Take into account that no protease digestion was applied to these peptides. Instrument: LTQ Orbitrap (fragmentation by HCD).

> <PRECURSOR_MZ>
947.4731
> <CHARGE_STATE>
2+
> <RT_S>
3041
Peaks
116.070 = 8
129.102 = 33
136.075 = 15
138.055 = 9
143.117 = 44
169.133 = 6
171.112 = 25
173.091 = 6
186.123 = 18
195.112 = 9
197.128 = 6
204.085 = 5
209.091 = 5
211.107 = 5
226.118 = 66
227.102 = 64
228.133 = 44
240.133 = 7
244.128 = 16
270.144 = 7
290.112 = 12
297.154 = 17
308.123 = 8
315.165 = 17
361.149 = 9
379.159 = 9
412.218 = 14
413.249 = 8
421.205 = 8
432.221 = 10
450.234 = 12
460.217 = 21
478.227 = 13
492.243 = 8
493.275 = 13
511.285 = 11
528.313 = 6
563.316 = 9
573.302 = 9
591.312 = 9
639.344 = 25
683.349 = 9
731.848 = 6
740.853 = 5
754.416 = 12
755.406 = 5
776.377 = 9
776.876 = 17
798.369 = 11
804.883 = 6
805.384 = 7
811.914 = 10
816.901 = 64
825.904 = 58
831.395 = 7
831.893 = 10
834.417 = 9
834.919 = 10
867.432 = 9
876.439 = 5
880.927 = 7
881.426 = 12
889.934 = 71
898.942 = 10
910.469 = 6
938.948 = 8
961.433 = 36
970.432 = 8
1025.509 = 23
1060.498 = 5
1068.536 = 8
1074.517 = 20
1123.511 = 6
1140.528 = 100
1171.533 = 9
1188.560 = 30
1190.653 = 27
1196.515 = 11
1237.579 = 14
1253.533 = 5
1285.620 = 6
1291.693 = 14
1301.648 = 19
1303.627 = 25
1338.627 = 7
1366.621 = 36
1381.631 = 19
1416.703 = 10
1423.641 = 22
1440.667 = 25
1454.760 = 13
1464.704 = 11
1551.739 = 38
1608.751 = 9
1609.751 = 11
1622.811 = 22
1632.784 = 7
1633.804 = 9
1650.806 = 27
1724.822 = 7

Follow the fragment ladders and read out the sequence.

At charge 2+, a precursor m/z of 947.4731 gives a neutral mass of 1892.932 Da.

From the C-terminus, the y series, with water plus one proton (19.018) as its origin:
y1 116.070: +97.052 = P
y2 244.128: +128.058 = Q
y(n) 528.313: +284.185 = tentatively K + R, order unknown
y(n) 1303.627: +775.314 = a gap (residues unknown)
y(n) 1416.703: +113.076 = L/I
The gap from the last y ion to the whole peptide (MH+) is 477.24, which corresponds to a gap (residues unknown)

The b ions, taken from the N-terminus, build up from a proton (1.007):
b2 171.112: +170.105 = tentatively A + V, or G + L/I, order unknown
b3 228.133: +57.021 = G
b4 315.165: +87.032 = S
b5 478.227: +163.062 = Y
b6 591.312: +113.085 = L/I
b(n) 1025.509: +434.197 = a gap (residues unknown)
b(n) 1140.528: +115.019 = D
b(n) 1237.579: +97.051 = P
b(n) 1366.621: +129.042 = E
b(n) 1423.641: +57.020 = G
b(n) 1551.739: +128.098 = K
b(n) 1650.806: +99.067 = V
The last b ion falls 225.12 short of MH+ minus water, which corresponds to tentatively P + Q, order unknown

Reading, N- to C-terminus: (170.105 Da)GSYL(434.197 Da)DPEGKVQP (unresolved stretches are given as masses). L = Leu or Ile.

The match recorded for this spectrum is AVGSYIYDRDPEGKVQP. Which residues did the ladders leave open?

AV weighs 170.106, for the gap of 170.105.
YDR weighs 434.191, for the gap of 434.197.
Whole peptide: calculated 1892.927 Da, measured 1892.932.

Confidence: 0.99
Peak identities: 116.070 (y1), 136.075 (imm(Y)), 143.117 (a2), 171.112 (b2), 186.123 (int. GK), 226.118 (y2-H2O), 227.102 (y2-NH3), 228.133 (b3), 244.128 (y2), 290.112 (int. GSY-H2O), 297.154 (b4-H2O), 308.123 (int. GSY), 315.165 (b4), 412.218 (int. PEGK), 413.249 (int. GKVQ), 421.205 (int. GSYI), 450.234 (a5), 460.217 (b5-H2O), 478.227 (b5), 511.285 (y5-NH3), 528.313 (y5), 563.316 (a6), 573.302 (b6-H2O), 591.312 (b6), 639.344 (y6-H2O), 776.377 (b14²⁺), 816.901 (b15-H2O²⁺), 825.904 (b15²⁺), 880.927 (b16-H2O²⁺), 881.426 (b16-NH3²⁺), 889.934 (b16²⁺), 938.948 (precursor-NH3²⁺), 1025.509 (b9), 1140.528 (b10), 1237.579 (b11), 1285.620 (y11-H2O), 1303.627 (y11), 1338.627 (a12), 1366.621 (b12), 1416.703 (y12), 1423.641 (b13), 1551.739 (b14), 1622.811 (a15), 1632.784 (b15-H2O), 1650.806 (b15)